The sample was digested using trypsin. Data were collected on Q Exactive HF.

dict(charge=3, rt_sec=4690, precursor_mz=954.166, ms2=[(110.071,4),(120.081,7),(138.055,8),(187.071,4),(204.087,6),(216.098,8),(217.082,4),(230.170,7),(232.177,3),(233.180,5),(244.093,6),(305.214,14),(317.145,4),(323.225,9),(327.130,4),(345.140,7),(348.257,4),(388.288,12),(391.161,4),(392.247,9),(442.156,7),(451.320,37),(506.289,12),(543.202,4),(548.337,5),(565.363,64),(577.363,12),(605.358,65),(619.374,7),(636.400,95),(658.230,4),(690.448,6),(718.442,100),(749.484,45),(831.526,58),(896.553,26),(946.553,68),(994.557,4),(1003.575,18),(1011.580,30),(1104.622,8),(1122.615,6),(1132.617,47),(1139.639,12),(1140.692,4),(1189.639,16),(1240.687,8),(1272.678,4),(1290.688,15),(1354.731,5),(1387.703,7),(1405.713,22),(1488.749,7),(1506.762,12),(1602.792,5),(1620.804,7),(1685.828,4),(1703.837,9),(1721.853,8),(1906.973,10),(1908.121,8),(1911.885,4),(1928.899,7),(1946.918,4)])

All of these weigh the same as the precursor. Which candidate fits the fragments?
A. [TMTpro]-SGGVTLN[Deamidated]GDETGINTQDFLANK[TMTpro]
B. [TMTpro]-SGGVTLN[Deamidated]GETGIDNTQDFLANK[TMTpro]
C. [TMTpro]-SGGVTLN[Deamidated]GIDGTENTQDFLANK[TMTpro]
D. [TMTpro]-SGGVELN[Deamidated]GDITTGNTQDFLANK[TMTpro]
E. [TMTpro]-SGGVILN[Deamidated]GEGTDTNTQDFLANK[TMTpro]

Candidate E, [TMTpro]-SGGVILN[Deamidated]GEGTDTNTQDFLANK[TMTpro].

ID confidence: 99%
Explained peaks: 120.081 (imm F), 187.071 (internal GE), 216.098 (internal TN), 217.082 (internal TD), 244.093 (internal QD), 305.214 (cleaved tag), 317.145 (internal TNT), 327.130 (internal TQD-H2O), 345.140 (internal TQD), 391.161 (internal QDF), 392.247 (b1), 451.320 (y1), 506.289 (b3), 548.337 (y2-NH3), 565.363 (y2), 577.363 (a4), 605.358 (b4), 619.374 (y3-NH3), 636.400 (y3), 690.448 (a5), 718.442 (b5), 749.484 (y4), 831.526 (b6), 896.553 (y5), 946.553 (b7), 994.557 (y6-NH3), 1003.575 (b8), 1011.580 (y6), 1104.622 (a9), 1122.615 (y7-NH3), 1132.617 (b9), 1139.639 (y7), 1189.639 (b10), 1240.687 (y8), 1272.678 (b11-H2O), 1290.688 (b11), 1354.731 (y9), 1387.703 (b12-H2O), 1405.713 (b12), 1488.749 (b13-H2O), 1506.762 (b13), 1602.792 (b14-H2O), 1620.804 (b14), 1703.837 (b15-H2O), 1721.853 (b15), 1946.918 (b17-H2O)